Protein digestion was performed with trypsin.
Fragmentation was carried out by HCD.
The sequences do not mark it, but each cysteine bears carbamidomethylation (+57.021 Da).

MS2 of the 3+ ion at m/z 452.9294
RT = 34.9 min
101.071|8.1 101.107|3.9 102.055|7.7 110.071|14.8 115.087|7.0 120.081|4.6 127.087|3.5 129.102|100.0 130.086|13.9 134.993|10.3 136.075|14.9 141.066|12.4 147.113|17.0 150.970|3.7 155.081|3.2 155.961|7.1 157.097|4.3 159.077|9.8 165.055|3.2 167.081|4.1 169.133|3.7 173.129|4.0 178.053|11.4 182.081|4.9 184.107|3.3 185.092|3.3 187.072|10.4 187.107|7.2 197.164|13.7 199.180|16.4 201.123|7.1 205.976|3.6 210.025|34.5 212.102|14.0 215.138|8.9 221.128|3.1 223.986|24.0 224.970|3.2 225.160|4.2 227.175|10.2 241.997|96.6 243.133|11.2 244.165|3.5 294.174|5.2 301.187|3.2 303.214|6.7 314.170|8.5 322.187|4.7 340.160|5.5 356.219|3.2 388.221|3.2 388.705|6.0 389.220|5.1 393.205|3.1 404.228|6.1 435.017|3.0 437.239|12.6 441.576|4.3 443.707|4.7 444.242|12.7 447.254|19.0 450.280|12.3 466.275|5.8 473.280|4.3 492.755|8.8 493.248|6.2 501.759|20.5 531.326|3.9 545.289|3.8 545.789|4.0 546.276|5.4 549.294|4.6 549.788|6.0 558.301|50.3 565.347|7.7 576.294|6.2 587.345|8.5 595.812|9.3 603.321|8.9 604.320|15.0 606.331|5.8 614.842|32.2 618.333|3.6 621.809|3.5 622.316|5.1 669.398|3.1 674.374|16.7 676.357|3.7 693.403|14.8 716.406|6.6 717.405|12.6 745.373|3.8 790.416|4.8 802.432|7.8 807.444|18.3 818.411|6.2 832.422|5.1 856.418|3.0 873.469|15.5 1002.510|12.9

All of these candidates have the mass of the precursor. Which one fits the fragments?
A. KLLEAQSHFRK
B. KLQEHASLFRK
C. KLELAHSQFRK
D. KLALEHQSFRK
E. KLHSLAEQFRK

Answer A: KLLEAQSHFRK.

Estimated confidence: 0.99
Assignments: [(101.071, "imm(Q)"), (101.107, "a_1"), (102.055, "imm(E)"), (110.071, "imm(H)"), (120.081, "imm(F)"), (129.102, "y_1-H2O"), (130.086, "y_1-NH3"), (147.113, "y_1"), (169.133, "b_3-H2O^2"), (225.160, "b_2-NH3"), (294.174, "y_4^2"), (303.214, "y_2"), (314.170, "LEA internal"), (356.219, "LLE internal"), (393.205, "y_6-NH3^2"), (437.239, "y_7^2"), (447.254, "prec-NH3^3"), (450.280, "y_3"), (492.755, "y_8-H2O^2"), (493.248, "y_8-NH3^2"), (501.759, "y_8^2"), (549.294, "y_9-H2O^2"), (549.788, "y_9-NH3^2"), (558.301, "y_9^2"), (587.345, "y_4"), (606.331, "y_10-NH3^2"), (614.842, "y_10^2"), (674.374, "y_5"), (802.432, "y_6"), (873.469, "y_7"), (1002.510, "y_8")]